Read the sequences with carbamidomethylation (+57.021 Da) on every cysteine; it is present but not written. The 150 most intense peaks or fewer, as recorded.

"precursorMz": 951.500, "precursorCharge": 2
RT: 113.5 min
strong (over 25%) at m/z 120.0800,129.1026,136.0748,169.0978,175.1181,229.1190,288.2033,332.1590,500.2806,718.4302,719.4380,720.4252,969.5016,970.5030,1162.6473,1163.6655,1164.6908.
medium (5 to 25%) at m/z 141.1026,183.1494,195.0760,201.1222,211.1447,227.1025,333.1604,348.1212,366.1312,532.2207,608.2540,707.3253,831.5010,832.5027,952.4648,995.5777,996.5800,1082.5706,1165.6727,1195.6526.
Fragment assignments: 136.07 = imm Y, 175.12 = y1, 183.15 = internal-LP-CO, 201.12 = internal-EV-CO, 211.14 = internal-LP, 229.12 = internal-EV, 288.20 = y2, 348.12 = b3-H2O, 366.13 = b3, 500.28 = y4, 608.25 = b5, 707.33 = b6, 969.50 = y9, 970.50 = y9 isotope, 1082.57 = y10, 1195.65 = y11
Sequence: DSYIEVLLPLGSDPDLR - 0.90
Molecular formula: C85H136N20O29; Intensity explained: 50%; Bond coverage: 8 of 16; Source protein: Acyl-CoA thioesterase 9 (Acot9, F7ETS0); Species: Rattus norvegicus; Observed mass: 1900.985 Da; Stretches of unproven order: D1-Y3, I4-E5, P9-D13, P14-D15

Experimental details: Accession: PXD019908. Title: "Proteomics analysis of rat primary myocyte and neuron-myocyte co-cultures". Species sampled: Rattus norvegicus. Protein digestion was performed with trypsin. Spectra from Q Exactive.